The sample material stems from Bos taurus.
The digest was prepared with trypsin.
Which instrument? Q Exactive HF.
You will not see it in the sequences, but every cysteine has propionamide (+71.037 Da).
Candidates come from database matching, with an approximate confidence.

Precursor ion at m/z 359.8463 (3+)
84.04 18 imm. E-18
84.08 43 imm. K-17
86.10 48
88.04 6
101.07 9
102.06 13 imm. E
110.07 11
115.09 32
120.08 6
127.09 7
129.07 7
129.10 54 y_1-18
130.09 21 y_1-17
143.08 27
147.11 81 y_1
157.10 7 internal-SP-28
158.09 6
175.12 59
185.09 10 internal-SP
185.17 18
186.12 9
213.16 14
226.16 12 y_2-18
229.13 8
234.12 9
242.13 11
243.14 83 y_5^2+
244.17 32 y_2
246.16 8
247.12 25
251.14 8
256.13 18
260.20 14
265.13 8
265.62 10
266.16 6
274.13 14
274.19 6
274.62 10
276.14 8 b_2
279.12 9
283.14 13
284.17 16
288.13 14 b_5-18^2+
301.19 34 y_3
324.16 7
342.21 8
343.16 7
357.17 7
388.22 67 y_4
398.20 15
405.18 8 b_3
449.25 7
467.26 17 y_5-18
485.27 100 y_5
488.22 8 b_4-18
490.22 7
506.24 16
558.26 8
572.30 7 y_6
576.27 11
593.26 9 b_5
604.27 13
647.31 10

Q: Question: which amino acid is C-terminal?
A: Lysine, written K.

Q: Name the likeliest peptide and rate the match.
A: M[Oxidation]KETSPSGPK
Est. probability: 99%

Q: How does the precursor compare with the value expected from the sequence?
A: The calculated value is m/z 359.8463, and the resulting error is -0.1 ppm.